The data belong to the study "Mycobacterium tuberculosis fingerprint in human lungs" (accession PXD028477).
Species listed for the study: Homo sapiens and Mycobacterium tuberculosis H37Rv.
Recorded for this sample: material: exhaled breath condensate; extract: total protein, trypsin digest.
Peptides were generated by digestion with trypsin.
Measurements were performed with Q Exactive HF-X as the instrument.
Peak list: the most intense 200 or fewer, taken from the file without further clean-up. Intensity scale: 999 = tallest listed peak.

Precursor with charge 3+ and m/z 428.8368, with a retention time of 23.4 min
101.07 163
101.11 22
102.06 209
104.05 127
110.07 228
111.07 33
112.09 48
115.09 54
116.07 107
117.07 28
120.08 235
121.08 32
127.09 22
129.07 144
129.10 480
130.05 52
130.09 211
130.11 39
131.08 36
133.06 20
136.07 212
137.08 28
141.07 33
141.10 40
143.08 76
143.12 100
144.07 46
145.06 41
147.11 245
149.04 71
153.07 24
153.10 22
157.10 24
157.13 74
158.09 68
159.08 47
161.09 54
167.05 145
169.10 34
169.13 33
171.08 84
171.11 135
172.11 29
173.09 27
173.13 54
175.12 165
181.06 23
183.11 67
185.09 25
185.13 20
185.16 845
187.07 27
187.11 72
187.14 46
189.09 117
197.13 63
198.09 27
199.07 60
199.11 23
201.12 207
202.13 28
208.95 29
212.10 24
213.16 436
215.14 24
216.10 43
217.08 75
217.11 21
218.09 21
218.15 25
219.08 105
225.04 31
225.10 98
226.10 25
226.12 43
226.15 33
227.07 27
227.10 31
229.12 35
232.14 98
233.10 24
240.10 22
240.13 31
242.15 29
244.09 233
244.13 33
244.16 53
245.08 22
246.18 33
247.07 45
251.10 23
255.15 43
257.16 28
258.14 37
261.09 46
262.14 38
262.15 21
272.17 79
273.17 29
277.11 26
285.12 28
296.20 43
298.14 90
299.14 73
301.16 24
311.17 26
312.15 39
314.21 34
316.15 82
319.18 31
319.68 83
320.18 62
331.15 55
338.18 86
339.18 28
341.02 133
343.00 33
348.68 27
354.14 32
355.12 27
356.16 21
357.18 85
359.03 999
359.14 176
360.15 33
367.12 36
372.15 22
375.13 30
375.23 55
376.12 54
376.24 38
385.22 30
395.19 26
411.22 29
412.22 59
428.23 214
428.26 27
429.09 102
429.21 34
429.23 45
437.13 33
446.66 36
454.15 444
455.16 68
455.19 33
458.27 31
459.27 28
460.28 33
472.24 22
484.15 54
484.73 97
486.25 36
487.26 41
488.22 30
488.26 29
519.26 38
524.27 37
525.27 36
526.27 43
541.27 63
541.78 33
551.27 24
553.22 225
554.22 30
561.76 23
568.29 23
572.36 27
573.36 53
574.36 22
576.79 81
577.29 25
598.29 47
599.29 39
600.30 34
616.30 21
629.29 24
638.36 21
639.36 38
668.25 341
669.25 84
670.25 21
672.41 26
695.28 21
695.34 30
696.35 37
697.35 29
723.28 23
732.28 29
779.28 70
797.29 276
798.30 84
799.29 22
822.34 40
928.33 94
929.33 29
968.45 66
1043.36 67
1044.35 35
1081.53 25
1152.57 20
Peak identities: 175.12 y1 +R, 232.14 y2 +G, 454.15 y3 +C[+119.0041], 553.22 y4 +V, 277.11 y4(2+), 668.25 y5 +D, 797.29 y6 +E, 928.33 y7 +M, 1043.36 y8 +D, 171.11 b2 +LG, 242.15 b3 +A, 357.18 b4 +D, 488.22 b5 +M, 732.28 b7 +ED, 158.09 y1-NH3, 437.13 y3-NH3, 779.28 y6-H2O, 153.10 b2-H2O, 143.12 a2, 244.09 int. GAD, 375.13 int. GADM, 376.12 int. DME, 102.06 immonium E, 104.05 immonium M, 112.09 immonium R-NH3, 455.16 y3 iso1, 554.22 y4 iso1, 669.25 y5 iso1, 798.30 y6 iso1, 799.29 y6 iso2, 929.33 y7 iso1, 1044.35 y8 iso1
What it could be:
#1 LGADMEDVC[+119.0041]GR (high, 90%)
Modified residues: cysteinylation on C9
Calculated monoisotopic mass: 1283.4944 Da
Mass error: -4.6 ppm
Share of listed intensity explained: 23%
Taxon: Homo sapiens
Residues whose order the peaks leave open: L1-G2